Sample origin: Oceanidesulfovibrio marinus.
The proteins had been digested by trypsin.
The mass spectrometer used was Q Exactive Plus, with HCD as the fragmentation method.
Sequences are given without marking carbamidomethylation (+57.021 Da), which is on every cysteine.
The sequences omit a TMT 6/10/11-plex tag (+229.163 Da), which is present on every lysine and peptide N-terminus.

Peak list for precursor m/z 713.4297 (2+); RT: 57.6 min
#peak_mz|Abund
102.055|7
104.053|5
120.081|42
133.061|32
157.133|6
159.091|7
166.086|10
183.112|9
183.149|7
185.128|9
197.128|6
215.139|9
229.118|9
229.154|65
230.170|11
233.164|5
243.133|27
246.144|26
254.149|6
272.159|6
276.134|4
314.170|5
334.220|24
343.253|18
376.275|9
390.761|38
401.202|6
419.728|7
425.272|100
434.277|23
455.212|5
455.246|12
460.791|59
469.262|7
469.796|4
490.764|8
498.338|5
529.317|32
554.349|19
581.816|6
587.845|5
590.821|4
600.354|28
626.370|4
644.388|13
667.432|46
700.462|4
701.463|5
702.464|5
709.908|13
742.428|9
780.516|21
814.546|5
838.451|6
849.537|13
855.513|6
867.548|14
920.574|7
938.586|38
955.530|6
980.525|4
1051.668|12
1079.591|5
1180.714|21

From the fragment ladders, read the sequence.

Taking the precursor at m/z 713.4297 with its charge of 2+, we get a neutral mass of 1424.845 Da.

Stepping through the b ions from the N-terminus, beginning from a proton (1.007):
b1 343.253: +342.246 = L/I with the terminal +229.16
b3 554.349: +211.096 = tentatively N + P, order unknown
b4 667.432: +113.083 = L/I
b5 780.516: +113.084 = L/I
b6 867.548: +87.032 = S
b7 938.586: +71.038 = A
b8 1051.668: +113.082 = L/I
b9 1180.714: +129.046 = E
Remainder from the last b ion to MH+ minus water: 227.13 = tentatively A + R, or L/I + N, or Q + V, order unknown

The steps fix L<gap 211.096>LLSALE<gap 227.13>, where a mass stands for residues that they leave open. Each L may be isoleucine.

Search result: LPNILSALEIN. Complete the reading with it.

- PN: calculated 211.096, observed 211.096
- IN: calculated 227.127, observed 227.13
Calculated mass 1424.844 Da; observed 1424.845 Da.

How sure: almost certain, 99%
Interpreted peaks: Imm-E = 102.055 | y1 = 133.061 | y2-NH3 = 229.118 | tag ion = 230.170 | y2 = 246.144 | internal LSA-H2O = 254.149 | internal LSA = 272.159 | internal ALE = 314.170 | b1 = 343.253 | internal SALE = 401.202 | b3 = 554.349 | b4 = 667.432 | b5 = 780.516 | b6-H2O = 849.537 | b6 = 867.548 | b7-H2O = 920.574 | b7 = 938.586 | b8 = 1051.668 | b9 = 1180.714